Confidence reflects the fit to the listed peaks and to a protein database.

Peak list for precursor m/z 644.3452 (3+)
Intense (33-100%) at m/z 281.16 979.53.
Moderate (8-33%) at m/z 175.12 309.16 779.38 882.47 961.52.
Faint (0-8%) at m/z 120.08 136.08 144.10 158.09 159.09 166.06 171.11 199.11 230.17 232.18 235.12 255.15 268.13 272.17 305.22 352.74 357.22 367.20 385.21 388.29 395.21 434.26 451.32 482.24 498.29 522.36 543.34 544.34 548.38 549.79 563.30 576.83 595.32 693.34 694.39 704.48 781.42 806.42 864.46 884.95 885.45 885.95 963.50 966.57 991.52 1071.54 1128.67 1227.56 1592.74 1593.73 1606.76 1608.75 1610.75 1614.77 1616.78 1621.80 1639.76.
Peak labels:
- y1 +R, 175.12
- y2 +P, 272.17
- y3 +K(tmtpro), 704.48
- y3^2+, 352.74
- y5 +FD, 966.57
- y6^2+ +W, 576.83
- b1 +(tmtpro)-E, 434.26
- b2 +E, 563.30
- b4 +TD, 779.38
- b7 +WFD, 1227.56
- y1-NH3, 158.09
- y2-NH3, 255.15
- imm F, 120.08
- imm W, 159.09
- whole tag, 305.22
Putative peptide: (tmtpro)-EETDWFDK(tmtpro)PR
P(correct): 0.99
Molecular formula: C75[13C]14H133N17[15N]4O26; Monoisotopic mass: 1930.0082 Da; Precursor error: +2.9 ppm; Intensity explained: 18%; Bonds covered: 7 of 9; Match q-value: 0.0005; Precursor neutral mass: 1930.014 Da; Order not fixed by the main ion series: T3-D4, F6-D7

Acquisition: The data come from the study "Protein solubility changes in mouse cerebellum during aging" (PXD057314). Biological source: Mus musculus. Experimental condition: run type: fraction series; material: cerebellum; fraction: 64. Digestion protease: trypsin. Note that the data were acquired on Orbitrap Exploris 480 with HCD fragmentation.